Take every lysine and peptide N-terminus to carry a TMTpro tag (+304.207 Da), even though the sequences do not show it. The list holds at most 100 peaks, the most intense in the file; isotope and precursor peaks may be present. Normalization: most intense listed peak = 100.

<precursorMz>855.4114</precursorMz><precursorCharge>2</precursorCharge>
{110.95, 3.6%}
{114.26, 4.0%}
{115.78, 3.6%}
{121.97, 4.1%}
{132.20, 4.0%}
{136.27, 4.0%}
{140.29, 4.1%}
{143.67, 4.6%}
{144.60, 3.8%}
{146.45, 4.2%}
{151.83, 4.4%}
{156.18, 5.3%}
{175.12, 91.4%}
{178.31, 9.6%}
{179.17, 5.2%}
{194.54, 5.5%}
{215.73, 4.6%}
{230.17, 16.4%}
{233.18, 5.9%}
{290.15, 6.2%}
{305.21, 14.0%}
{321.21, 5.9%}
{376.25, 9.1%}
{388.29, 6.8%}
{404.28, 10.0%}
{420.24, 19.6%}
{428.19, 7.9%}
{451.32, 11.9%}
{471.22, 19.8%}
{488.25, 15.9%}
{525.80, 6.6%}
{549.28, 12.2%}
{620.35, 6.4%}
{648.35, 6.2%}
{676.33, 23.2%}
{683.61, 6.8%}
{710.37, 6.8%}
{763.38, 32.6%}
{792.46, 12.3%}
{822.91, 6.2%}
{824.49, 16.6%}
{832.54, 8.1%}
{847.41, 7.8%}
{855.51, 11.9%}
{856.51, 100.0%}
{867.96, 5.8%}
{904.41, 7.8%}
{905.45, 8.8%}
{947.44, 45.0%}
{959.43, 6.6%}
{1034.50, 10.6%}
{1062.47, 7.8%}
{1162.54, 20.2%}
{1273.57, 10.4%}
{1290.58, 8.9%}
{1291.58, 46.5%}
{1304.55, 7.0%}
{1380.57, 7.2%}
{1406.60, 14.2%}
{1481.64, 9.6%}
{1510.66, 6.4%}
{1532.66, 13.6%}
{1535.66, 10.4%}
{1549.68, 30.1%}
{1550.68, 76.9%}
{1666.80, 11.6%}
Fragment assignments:
- y1, 175.12
- y2, 290.15
- intact tag, 305.21
- b1, 420.24
- y4-17, 471.22
- y4, 488.25
- b2, 549.28
- a3, 620.35
- b3, 648.35
- y6, 676.33
- b4, 763.38
- b6, 905.45
- y9, 947.44
- b7, 1034.50
- y10, 1062.47
- y12-17, 1273.57
- y12, 1290.58
Leading candidate: DEVDAAESTPTDR
Estimated probability: 0.99
Next best: none close
Theoretical neutral mass: 1708.8076 Da
Error: +0.4 ppm
Intensity explained: 36%
Cleavages seen: 9 of 12
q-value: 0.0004
Source protein: Band 4.1-like protein 3 (Epb41l3, Q9WV92)
Residues whose order the peaks leave open: S8-T9, P10-T11

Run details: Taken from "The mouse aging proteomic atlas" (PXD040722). Biological source: Mus musculus. Sample details: strain: C57BL/6J; genotype: wild type; mixed in run: ages 6, 15, 24 and 30 months. The digest was prepared with trypsin. Instrument used: Orbitrap Fusion Lumos.